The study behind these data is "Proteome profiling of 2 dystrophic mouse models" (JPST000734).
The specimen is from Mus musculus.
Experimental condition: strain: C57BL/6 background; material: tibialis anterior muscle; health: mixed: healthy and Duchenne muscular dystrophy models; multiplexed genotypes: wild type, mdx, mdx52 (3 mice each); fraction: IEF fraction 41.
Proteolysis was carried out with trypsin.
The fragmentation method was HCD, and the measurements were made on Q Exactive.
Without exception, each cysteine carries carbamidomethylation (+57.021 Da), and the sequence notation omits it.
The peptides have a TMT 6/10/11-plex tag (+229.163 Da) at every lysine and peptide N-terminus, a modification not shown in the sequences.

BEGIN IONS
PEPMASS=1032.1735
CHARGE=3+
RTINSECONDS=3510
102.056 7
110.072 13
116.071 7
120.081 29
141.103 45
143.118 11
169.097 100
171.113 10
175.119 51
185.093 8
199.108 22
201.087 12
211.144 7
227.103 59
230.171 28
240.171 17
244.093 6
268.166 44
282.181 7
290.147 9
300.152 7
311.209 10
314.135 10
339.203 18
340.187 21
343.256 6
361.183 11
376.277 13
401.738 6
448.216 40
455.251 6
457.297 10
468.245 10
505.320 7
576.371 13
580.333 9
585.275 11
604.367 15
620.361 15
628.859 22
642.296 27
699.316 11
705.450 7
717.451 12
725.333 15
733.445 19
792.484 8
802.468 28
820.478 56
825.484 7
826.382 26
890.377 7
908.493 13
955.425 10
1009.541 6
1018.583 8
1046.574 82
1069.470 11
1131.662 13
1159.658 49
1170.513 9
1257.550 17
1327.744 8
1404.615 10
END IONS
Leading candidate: unassigned
Precursor neutral mass: 3093.499 Da